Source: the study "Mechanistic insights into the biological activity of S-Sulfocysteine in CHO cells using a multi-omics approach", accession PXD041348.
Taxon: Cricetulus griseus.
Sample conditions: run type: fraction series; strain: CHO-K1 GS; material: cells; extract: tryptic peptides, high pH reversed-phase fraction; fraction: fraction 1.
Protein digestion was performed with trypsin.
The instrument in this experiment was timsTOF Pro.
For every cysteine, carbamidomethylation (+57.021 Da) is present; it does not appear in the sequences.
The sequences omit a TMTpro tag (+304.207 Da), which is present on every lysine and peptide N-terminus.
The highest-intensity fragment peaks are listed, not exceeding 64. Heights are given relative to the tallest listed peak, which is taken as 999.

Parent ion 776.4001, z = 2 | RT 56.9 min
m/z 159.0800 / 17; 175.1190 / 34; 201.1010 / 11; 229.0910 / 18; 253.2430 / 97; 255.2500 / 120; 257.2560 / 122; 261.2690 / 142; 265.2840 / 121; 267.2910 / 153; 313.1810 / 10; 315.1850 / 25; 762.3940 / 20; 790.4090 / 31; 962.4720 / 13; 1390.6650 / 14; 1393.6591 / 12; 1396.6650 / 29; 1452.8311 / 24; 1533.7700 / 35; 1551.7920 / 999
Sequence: GSPTDAEASGLSR (highly likely)
Modified residues: only the fixed ones
Molecular formula: C57[13C]7H107N17[15N]2O25
Precursor error: -0.3 ppm
Backbone bonds with an ion: 3 of 12
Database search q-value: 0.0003
Precursor neutral mass: 1550.786 Da
Order not fixed by the main ion series: G1-D5, A6-E7, A8-S12
Assigned peaks:
- precursor, 1551.7920
- y(1), 175.1190
- y(8), 790.4090
- b(5), 762.3940
- b(7), 962.4720